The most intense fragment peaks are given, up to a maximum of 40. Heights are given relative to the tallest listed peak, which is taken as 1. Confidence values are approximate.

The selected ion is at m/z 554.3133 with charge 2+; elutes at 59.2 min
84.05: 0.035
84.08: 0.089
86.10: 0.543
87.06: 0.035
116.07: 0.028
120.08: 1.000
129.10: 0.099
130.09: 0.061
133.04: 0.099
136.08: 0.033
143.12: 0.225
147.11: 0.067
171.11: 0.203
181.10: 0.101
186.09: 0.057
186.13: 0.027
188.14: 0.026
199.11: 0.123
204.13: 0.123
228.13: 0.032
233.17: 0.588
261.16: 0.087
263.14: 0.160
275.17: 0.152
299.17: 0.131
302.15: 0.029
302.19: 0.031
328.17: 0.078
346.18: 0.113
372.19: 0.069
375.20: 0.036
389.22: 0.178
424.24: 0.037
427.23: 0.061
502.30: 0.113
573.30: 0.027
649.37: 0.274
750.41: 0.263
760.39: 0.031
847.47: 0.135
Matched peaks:
- y(1) +K, 147.11
- y(2) +G, 204.13
- y(3) +A, 275.17
- y(4) +N, 389.22
- y(5) +L, 502.30
- y(6) +F, 649.37
- y(7) +T, 750.41
- y(8) +P, 847.47
- y(8)²⁺, 424.24
- b(2) +FL, 261.16
- y(1)-H2O, 129.10
- y(1)-NH3, 130.09
- y(2)-H2O, 186.13
- y(4)-NH3, 372.19
- a(2), 233.17
- int. PT-CO, 171.11
- int. PT-H2O, 181.10
- int. NA, 186.09
- int. PT, 199.11
- int. LN, 228.13
- int. LNA, 299.17
- int. PTF-H2O, 328.17
- int. PTF, 346.18
- int. FLN, 375.20
- int. PTFLN, 573.30
- immonium K-NH3, 84.08
- immonium L/I, 86.10
- immonium N, 87.06
- immonium F, 120.08
Interpretation: FLPTFLNAGK (very strong, 99%)
Error: -0.3 ppm
Matched intensity: 86%
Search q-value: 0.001
Source protein: 12S seed storage protein CRB (CRB, P15456)
Protein positions: 79-88
Measured neutral mass: 1106.612 Da
Stretches of unproven order: F1-L2

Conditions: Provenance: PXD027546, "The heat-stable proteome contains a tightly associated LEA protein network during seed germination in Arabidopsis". Biological source: Arabidopsis thaliana. For digestion, trypsin was used. Mass spectrometer Q Exactive HF, fragmentation HCD.